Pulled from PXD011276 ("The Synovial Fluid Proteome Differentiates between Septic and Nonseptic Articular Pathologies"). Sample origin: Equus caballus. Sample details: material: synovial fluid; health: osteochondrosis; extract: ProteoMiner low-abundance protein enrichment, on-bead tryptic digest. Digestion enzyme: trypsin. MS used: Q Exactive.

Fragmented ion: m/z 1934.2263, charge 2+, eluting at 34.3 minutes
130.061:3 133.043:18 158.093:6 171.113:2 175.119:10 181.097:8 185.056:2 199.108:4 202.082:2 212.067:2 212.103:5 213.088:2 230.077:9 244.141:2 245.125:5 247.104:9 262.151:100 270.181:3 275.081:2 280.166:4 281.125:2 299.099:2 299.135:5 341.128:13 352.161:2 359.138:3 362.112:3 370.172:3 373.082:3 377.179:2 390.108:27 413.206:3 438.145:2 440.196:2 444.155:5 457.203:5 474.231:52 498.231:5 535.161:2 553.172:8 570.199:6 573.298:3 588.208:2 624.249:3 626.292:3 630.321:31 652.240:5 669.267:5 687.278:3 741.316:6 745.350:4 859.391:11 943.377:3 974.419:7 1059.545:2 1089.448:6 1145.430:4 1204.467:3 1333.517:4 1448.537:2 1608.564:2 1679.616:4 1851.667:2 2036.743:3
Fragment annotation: y1 +R at 175.119, y2 +S at 262.151, y3 +D at 377.179, y4 +P at 474.231, y5 +V at 573.298, y6 +G at 630.321, y7 +D at 745.350, y8 +N at 859.391, y9 +D at 974.419, y10 +D at 1089.448, y11 +D at 1204.467, y12 +E at 1333.517, y13 +D at 1448.537, y14 +C[Carbamidomethyl] at 1608.564, y15 +A at 1679.616, y17 +GD at 1851.667, y19 +GQ at 2036.743, b2 +DN at 230.077, b3 +C[Carbamidomethyl] at 390.108, b5 +PT at 588.208, b6 +V at 687.278, y1-NH3 at 158.093, y2-H2O at 244.141, y2-NH3 at 245.125, y4-NH3 at 457.203, b2-H2O at 212.067, b3-NH3 at 373.082, b5-H2O at 570.199, b6-H2O at 669.267, a2 at 202.082, a3 at 362.112, int PT-CO at 171.113, int PT-H2O at 181.097, int PT at 199.108, int PN at 212.103, int PD at 213.088, int NC[Carbamidomethyl] at 275.081, int PNS-H2O at 281.125, int PNS at 299.135, int C[Carbamidomethyl]PT-H2O at 341.128, int C[Carbamidomethyl]PT at 359.138, int PNSA at 370.172, int PNSAQ at 498.231, int PNSAQQ at 626.292, imm. C(cam) at 133.043
Matches:
* DNC[Carbamidomethyl]PTVPNSAQQDSDSDGQGDAC[Carbamidomethyl]DEDDDNDGVPDSR, probability 99%
Mods: carbamidomethylation on C3 and carbamidomethylation on C23
Formula: C145H219N47O74S2
Theoretical neutral mass: 3866.4260 Da
Precursor mass error: +3.1 ppm
Explained intensity: 85%
Protein: Cartilage oligomeric matrix protein (COMP, F6U3D3)
Neutral mass: 3866.438 Da
Stretches of unproven order: D1-N2, P4-T5, P7-D17, G18-Q19, G20-D21